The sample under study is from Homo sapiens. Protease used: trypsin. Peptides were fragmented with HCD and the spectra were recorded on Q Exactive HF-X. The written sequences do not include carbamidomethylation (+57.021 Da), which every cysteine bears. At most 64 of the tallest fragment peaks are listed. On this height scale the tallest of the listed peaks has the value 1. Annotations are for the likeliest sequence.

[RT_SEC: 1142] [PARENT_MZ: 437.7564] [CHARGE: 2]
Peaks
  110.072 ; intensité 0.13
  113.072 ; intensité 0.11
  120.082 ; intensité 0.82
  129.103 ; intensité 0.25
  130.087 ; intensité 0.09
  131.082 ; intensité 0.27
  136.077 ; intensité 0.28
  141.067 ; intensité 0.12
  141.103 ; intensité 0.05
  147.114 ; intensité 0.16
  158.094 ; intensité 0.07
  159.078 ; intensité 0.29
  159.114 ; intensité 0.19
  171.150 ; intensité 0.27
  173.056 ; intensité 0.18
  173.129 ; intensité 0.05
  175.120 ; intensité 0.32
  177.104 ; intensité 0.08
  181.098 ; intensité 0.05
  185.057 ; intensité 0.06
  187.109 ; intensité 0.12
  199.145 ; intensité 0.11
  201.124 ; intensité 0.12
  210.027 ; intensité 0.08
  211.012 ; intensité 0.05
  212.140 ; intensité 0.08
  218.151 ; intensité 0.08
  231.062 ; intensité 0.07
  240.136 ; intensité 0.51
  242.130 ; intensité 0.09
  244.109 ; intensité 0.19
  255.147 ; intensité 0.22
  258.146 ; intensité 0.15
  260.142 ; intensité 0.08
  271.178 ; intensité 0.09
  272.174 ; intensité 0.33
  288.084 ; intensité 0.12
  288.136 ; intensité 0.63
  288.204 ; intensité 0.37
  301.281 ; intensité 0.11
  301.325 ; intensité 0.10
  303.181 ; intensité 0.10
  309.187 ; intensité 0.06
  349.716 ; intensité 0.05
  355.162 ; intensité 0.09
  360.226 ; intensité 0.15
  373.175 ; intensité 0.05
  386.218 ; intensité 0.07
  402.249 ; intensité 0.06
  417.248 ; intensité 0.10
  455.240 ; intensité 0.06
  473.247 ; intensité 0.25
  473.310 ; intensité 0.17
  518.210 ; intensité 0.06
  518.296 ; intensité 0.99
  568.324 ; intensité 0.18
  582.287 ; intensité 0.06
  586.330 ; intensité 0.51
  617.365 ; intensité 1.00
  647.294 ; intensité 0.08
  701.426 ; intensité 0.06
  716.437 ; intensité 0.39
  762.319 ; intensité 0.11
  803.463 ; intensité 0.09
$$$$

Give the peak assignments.
mz,ion
175.120,y1 +R
288.204,y2 +L
417.248,y3 +E
518.296,y4 +T
617.365,y5 +V
309.187,y5++
716.437,y6 +V
803.463,y7 +S
159.078,b2 +AS
258.146,b3 +V
158.094,y1-NH3
271.178,y2-NH3
349.716,y6-H2O++
141.067,b2-H2O
240.136,b3-H2O
131.082,a2

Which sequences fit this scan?
ASVVTELR [0.99]

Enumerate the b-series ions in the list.
b2 and b3.

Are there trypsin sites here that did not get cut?
None present.